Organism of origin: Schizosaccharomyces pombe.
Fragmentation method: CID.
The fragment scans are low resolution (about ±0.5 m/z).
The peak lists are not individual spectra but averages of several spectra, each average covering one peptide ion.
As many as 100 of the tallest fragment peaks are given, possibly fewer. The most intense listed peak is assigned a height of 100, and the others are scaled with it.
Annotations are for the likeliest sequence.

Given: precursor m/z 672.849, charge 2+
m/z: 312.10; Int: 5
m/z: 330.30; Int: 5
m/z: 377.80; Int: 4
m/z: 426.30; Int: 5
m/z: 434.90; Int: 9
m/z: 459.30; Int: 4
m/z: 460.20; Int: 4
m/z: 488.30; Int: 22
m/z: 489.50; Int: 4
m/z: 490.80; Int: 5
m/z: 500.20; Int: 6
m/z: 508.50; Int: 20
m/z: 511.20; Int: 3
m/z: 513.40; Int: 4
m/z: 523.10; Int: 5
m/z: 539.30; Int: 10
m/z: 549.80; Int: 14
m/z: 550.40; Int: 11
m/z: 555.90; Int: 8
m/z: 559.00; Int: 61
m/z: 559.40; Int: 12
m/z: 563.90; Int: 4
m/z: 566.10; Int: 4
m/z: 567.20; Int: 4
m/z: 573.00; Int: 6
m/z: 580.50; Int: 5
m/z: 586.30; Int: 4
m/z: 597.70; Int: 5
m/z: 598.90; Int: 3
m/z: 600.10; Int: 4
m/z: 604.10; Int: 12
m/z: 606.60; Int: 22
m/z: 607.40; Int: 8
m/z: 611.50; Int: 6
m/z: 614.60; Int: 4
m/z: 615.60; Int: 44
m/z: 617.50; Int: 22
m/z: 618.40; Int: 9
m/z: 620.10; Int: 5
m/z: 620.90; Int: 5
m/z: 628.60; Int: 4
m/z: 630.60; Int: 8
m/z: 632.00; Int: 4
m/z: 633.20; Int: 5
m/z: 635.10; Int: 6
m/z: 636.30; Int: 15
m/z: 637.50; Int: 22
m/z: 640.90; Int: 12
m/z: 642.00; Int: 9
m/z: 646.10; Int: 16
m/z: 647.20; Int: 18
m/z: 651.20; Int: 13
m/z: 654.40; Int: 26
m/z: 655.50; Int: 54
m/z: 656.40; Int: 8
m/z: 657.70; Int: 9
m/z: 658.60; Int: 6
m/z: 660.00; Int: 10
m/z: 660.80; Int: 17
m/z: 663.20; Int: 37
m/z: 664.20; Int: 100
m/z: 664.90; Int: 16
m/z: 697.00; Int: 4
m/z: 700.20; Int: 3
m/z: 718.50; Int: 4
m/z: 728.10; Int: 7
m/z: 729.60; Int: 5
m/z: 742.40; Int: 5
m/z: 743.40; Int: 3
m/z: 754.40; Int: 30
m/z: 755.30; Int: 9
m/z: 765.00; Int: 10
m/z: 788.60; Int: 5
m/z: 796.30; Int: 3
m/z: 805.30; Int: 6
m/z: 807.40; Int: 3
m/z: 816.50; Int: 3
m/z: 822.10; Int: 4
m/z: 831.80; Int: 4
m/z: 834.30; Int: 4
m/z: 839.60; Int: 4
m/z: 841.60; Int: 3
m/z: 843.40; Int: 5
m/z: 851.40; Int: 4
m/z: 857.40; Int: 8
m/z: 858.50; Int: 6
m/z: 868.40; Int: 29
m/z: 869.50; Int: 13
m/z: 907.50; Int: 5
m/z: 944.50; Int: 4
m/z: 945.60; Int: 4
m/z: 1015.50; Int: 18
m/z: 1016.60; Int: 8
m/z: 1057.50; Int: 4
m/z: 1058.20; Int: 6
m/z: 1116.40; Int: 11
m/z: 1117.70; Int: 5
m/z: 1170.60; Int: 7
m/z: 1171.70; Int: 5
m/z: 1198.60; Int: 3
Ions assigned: 312.10 b3-H2O | 434.90 y7++ | 459.30 b4-H2O | 488.30 y4 | 508.50 y8++ | 549.80 y9-H2O++ | 559.00 y9++ | 615.60 y10++ | 664.20 prec-H2O++ | 754.40 y6 | 755.30 y6 iso1 | 851.40 y7-NH3 | 857.40 b7 | 868.40 y7 | 869.50 y7 iso1 | 944.50 b8 | 1015.50 y8 | 1016.60 y8 iso1 | 1057.50 b9 | 1170.60 b10 | 1171.70 b10 iso1
Plausible peptides: {"DLTFNHESLLR": "firm"}
Mods: none
Cleavages seen: 9 of 10
Source protein: Myosin type-2 heavy chain 1 (myo2, Q9USI6)
Residues: 1200-1210
Taxon: Schizosaccharomyces pombe
Order not shown by the fragments: H6-E7